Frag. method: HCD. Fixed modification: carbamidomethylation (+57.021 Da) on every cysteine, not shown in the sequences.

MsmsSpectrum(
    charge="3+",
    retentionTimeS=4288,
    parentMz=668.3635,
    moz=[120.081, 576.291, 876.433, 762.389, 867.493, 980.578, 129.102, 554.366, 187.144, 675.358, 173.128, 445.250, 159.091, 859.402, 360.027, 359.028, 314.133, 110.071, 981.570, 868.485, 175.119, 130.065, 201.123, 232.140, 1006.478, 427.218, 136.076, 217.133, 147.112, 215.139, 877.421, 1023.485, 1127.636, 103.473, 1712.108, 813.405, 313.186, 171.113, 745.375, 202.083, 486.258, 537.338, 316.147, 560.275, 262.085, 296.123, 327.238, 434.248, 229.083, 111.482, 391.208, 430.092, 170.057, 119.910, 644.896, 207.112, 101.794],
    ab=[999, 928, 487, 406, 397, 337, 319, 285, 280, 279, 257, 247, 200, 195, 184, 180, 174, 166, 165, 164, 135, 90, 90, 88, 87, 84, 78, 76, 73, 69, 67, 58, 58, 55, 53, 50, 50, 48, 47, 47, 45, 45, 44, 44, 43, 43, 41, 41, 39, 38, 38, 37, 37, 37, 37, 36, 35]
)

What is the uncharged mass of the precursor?
2002.069 Da = 3 × (m/z − 1.00728).

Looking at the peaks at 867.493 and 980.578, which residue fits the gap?
The separation is 113.085, consistent with leucine or isoleucine (L/I) at residue mass 113.084.

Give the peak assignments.
175.119 -> y1 +R, 232.140 -> y2 +G, 445.250 -> y4 +NV, 576.291 -> y5 +M, 675.358 -> y6 +V, 762.389 -> y7 +S, 876.433 -> y8 +N, 327.238 -> b3 +KVV, 554.366 -> b5 +NL, 867.493 -> b8 +PTD, 434.248 -> b8^2, 980.578 -> b9 +L, 1127.636 -> b10 +F, 859.402 -> y8-NH3, 1006.478 -> y9-NH3, 537.338 -> b5-NH3, 202.083 -> NS internal, 296.123 -> PTD-H2O internal, 313.186 -> VVN internal, 314.133 -> PTD internal, 427.218 -> LPTD internal, 120.081 -> immonium F

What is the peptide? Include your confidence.
KVVNLPTDLFNSVMNVGR, confident, 99%

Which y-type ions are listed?
y1, y2, y4, y5, y6, y7 and y8.

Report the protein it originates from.
Ropporin-1A (ROPN1, Q9HAT0), residues 95 to 112 (shared; other genes: 1).

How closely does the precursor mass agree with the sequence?
The calculated value is m/z 668.3629, and the resulting error is +0.8 ppm.

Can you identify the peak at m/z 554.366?
Peak m/z 554.366 -> b5: the first 5 residues (KVVNL), charge 1+.